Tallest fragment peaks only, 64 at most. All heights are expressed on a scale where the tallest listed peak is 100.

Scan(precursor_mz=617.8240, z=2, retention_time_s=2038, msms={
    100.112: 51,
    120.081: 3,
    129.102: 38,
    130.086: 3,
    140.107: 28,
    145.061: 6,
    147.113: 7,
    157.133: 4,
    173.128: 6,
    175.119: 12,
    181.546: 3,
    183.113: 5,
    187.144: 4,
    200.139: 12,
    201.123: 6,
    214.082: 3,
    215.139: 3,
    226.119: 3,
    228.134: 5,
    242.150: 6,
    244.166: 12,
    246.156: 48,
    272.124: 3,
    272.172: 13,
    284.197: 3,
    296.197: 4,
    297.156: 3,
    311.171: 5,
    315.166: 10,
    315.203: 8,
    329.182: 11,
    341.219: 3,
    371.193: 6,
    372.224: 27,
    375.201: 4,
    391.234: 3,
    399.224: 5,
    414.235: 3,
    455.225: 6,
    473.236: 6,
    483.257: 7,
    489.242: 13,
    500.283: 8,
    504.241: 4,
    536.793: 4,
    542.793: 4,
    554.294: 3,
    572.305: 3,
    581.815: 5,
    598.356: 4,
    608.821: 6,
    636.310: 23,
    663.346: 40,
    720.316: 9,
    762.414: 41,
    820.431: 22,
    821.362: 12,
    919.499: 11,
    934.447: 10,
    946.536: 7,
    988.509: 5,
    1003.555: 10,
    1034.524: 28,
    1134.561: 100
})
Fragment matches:
147.113	y1 +K
315.203	y3 +PA
372.224	y4 +G
500.283	y5 +Q
663.346	y6 +Y
762.414	y7 +V
946.536	y8 +K[+56.0262]
1003.555	y9 +G
145.061	b2 +SG
473.236	b5 +SGK[+56.0262]
572.305	b6 +V
129.102	y1-18
130.086	y1-17
200.139	y2-18
201.123	y2-17
483.257	y5-17
536.793	y10-18^2
214.082	b3-18
455.225	b5-18
554.294	b6-18
608.821	p-18^2
226.119	int(GPA)
311.171	int(SGK[+56.0262]-18)
329.182	int(SGK[+56.0262])
341.219	int(GK[+56.0262]V)
Leading candidate: SGSGK[+56.0262]VYQGPAK 90%
Modified residues: propionylation on K5 | Elemental formula: C54H87N15O18 | Bonds covered: 9 of 11 | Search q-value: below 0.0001 | Protein match: Peroxisomal multifunctional enzyme type 2 (HSD17B4, P51659) | Location: 670-681 | Species: Homo sapiens | Neutral mass: 1233.633 Da | Stretches of unproven order: S1-G2, P10-A11

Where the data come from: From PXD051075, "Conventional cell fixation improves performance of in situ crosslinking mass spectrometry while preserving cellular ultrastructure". Species listed for the study: Escherichia coli and Homo sapiens. Sample conditions: strain: A549; material: cells; treatment: no fixation; dose: 1 mM labeling reagent; time: 30 min labeling; medium: Ham's F-12K with 10% FBS. The proteins underwent trypsin digestion. The mass spectrometer used was Orbitrap Eclipse, with HCD as the fragmentation method.